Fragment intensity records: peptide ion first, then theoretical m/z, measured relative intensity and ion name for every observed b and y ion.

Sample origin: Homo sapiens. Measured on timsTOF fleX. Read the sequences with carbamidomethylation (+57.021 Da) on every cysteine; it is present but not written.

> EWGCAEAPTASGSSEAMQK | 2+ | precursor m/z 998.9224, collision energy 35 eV
406.212, Intensität 52 y3
477.249, Intensität 53 y4
604.218, Intensität 20 b5
606.292, Intensität 44 y5
693.324, Intensität 40 y6
733.261, Intensität 46 b6
780.356, Intensität 37 y7
804.298, Intensität 100 b7
837.377, Intensität 54 y8
924.409, Intensität 36 y9
995.446, Intensität 50 y10
1096.494, Intensität 40 y11
1160.468, Intensität 18 b11
1193.547, Intensität 58 y12
1264.584, Intensität 35 y13
1391.553, Intensität 30 b14
1393.626, Intensität 37 y14

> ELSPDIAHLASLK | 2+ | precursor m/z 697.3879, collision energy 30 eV
347.229, Intensität 95 y3
418.266, Intensität 77 y4
668.409, Intensität 100 y6
852.530, Intensität 37 y8
1064.610, Intensität 25 y10
1151.642, Intensität 51 y11

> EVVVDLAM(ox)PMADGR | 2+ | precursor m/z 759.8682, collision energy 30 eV
229.118, Intensität 35 b2
328.187, Intensität 45 b3
347.167, Intensität 24 y3
418.204, Intensität 48 y4
427.255, Intensität 100 b4
542.282, Intensität 30 b5
646.298, Intensität 99 y6
655.366, Intensität 42 b6
726.403, Intensität 28 b7
793.333, Intensität 21 y7
864.370, Intensität 40 y8
873.439, Intensität 14 b8
977.454, Intensität 36 y9
1092.481, Intensität 56 y10
1101.532, Intensität 29 b10
1191.550, Intensität 4 y11
1290.618, Intensität 19 y12

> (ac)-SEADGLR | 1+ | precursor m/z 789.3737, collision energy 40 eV
330.130, Intensität 100 b3
345.224, Intensität 72 y3
460.251, Intensität 85 y4
502.178, Intensität 47 b5
531.289, Intensität 70 y5
615.262, Intensität 42 b6

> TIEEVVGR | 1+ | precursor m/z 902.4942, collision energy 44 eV
344.182, Intensität 96 b3
430.277, Intensität 15 y4
473.224, Intensität 72 b4
559.320, Intensität 36 y5
572.293, Intensität 73 b5
671.361, Intensität 100 b6
801.446, Intensität 93 y7

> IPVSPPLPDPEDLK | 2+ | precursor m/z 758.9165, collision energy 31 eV
310.213, Intensität 23 b3
397.245, Intensität 76 b4
494.297, Intensität 23 b5
591.350, Intensität 51 b6
601.319, Intensität 84 y5
704.434, Intensität 72 b7
813.399, Intensität 43 y7
916.514, Intensität 100 b9
1023.536, Intensität 57 y9
1120.589, Intensität 59 y10
1207.620, Intensität 23 y11
1257.636, Intensität 28 b12
1370.720, Intensität 63 b13
1403.742, Intensität 63 y13

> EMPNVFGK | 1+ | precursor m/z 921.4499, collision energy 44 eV
351.203, Intensität 37 y3
472.186, Intensität 30 b4
564.314, Intensität 30 y5
571.254, Intensität 30 b5
661.367, Intensität 100 y6
718.323, Intensität 34 b6
775.344, Intensität 27 b7
792.407, Intensität 13 y7

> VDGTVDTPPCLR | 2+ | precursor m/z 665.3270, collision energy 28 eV
272.124, Intensität 37 b3
373.172, Intensität 51 b4
472.240, Intensität 50 b5
545.286, Intensität 95 y4
587.267, Intensität 15 b6
642.339, Intensität 100 y5
688.315, Intensität 84 b7
743.387, Intensität 50 y6
858.414, Intensität 79 y7
957.482, Intensität 34 y8
1058.530, Intensität 15 y9
1115.551, Intensität 6 y10